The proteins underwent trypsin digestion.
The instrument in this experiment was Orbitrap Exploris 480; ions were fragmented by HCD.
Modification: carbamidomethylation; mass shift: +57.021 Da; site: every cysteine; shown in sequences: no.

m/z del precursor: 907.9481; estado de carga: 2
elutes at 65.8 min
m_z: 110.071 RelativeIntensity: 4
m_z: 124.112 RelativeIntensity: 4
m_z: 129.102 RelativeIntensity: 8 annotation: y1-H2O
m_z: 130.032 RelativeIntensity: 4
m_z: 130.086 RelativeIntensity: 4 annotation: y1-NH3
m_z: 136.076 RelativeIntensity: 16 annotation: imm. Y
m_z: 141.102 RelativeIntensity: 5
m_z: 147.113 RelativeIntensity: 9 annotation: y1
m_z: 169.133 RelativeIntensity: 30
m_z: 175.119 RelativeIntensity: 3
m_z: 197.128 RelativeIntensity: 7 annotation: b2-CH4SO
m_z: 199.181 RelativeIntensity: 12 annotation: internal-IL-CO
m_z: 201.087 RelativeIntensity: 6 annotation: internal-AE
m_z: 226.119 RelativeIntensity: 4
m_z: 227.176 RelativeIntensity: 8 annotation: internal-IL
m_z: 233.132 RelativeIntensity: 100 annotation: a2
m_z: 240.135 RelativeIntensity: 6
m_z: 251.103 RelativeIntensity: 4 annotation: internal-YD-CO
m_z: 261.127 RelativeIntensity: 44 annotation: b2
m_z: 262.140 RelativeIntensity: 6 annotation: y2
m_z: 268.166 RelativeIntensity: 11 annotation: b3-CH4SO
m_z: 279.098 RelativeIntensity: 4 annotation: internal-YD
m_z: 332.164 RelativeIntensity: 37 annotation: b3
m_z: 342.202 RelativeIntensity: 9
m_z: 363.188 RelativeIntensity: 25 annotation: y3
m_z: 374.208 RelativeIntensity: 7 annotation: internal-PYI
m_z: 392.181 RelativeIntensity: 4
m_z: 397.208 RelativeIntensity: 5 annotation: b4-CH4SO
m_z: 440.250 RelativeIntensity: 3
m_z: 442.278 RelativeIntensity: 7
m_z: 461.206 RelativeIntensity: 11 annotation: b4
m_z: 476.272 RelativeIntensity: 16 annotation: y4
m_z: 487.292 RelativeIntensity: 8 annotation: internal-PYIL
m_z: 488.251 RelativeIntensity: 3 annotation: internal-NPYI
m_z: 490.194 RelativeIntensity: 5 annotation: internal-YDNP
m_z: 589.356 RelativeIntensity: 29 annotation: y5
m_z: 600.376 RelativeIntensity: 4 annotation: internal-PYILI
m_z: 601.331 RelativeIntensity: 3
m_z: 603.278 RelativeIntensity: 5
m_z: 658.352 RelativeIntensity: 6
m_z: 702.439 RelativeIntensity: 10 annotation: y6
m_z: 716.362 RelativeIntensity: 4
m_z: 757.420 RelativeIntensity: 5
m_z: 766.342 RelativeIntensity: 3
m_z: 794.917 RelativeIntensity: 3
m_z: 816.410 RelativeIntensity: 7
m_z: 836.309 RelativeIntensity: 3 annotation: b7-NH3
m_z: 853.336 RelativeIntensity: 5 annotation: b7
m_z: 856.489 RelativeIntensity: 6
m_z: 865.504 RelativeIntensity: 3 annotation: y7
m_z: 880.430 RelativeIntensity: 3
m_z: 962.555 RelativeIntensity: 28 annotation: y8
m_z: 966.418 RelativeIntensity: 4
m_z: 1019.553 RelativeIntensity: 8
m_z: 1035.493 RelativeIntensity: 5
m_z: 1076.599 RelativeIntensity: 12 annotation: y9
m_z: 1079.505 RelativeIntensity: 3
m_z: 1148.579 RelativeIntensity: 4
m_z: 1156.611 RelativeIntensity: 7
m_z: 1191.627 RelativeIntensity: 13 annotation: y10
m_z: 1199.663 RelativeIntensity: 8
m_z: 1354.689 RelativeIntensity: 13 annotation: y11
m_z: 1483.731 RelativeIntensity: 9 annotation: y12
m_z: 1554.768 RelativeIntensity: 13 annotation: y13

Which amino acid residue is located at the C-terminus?
K, that is, lysine.

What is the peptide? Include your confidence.
M(+15.99)IAEYDNPYILITDK, probability 99%

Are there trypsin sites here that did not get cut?
None.